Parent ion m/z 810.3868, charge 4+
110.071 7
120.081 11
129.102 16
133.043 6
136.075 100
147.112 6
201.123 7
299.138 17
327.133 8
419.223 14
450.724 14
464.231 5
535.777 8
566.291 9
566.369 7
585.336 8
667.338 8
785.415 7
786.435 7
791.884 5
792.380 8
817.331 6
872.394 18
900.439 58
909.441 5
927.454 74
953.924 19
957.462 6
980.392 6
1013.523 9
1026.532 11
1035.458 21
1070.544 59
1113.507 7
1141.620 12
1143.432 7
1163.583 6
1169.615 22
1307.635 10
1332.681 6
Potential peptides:
1. ISRVEAEDLGVYYC(+57.02)FQ(+0.98)GSHVPYTFGGGTK, 95%
Formula: C146H212N36O46S | Calculated monoisotopic mass: 3237.5077 Da | Mass error: +3.2 ppm | Intensity explained: 93% | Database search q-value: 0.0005 | Observed mass: 3237.518 Da | Residues the ladder does not order: I1-S2, R3-E5, A6-E7, F15-Q16, G17-S18, P21-Y22, G25-T28
Matched peaks:
110.07 Imm-H
120.08 Imm-F
129.10 y(1)-18
133.04 Imm-C(cam)
136.08 Imm-Y
147.11 y(1)
201.12 b(2)
299.14 YY-28 internal
327.13 YY internal
419.22 y(5)
450.72 b(8)^2
464.23 y(9)^2
535.78 b(10)^2
566.29 y(6)
585.34 b(5)
667.34 y(7)
785.42 b(7)
792.38 y(15)^2
872.39 y(16)^2
900.44 b(8)
909.44 y(9)-18
927.45 y(9)
953.92 y(17)^2
1013.52 b(9)
1026.53 y(10)
1035.46 y(18)^2
1070.54 b(10)
1113.51 y(20)^2
1141.62 a(11)
1163.58 y(11)
1169.62 b(11)
1307.64 y(13)
1332.68 b(12)

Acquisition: Recorded for this sample: organism: Mycobacterium smegmatis; material: cell lysate immunoprecipitate; treatment: anti-FLAG pull-down; time: 12 h growth. Protein cleavage by trypsin. Fragment spectra were generated by HCD and measured on orbitrap.